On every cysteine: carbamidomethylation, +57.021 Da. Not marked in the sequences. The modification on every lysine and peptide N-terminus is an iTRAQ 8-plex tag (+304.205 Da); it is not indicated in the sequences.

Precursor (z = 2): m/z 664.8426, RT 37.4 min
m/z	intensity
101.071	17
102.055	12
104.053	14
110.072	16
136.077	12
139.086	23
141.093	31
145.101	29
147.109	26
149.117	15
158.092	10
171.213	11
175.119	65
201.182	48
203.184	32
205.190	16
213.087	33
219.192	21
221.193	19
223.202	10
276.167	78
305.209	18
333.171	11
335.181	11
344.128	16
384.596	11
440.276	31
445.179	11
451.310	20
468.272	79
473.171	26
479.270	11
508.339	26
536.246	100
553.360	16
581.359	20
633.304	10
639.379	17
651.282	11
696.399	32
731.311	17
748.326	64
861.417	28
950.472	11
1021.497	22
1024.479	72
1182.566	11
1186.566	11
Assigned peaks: 175.12 [y1 +R]; 276.17 [y2 +T]; 536.25 [y4 +ME]; 651.28 [y5 +D]; 748.33 [y6 +P]; 861.42 [y7 +I]; 468.27 [b1 +Y]; 581.36 [b2 +I]; 158.09 [y1-NH3]; 731.31 [y6-NH3]; 440.28 [a1]; 553.36 [a2]; 213.09 [int. PD]; 344.13 [int. PDM]; 473.17 [int. PDME]; 102.06 [E immonium]; 104.05 [M immonium]; 136.08 [Y immonium]
Interpretation: YIPDMETR (prob. 0.99)
Calculated mass: 1327.6749 Da
Mass error: -3.2 ppm
Share of listed intensity explained: 51%
Bond coverage: 6 of 7
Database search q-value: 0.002
Stretches of unproven order: M5-E6

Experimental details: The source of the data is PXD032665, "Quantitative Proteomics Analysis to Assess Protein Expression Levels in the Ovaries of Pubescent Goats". Taxon: Capra hircus. Experimental condition: strain: Anhui white goat; material: ovary; itraq mix: prepubertal and pubertal ovaries. Proteolytic enzyme: trypsin. Instrument: Q Exactive HF.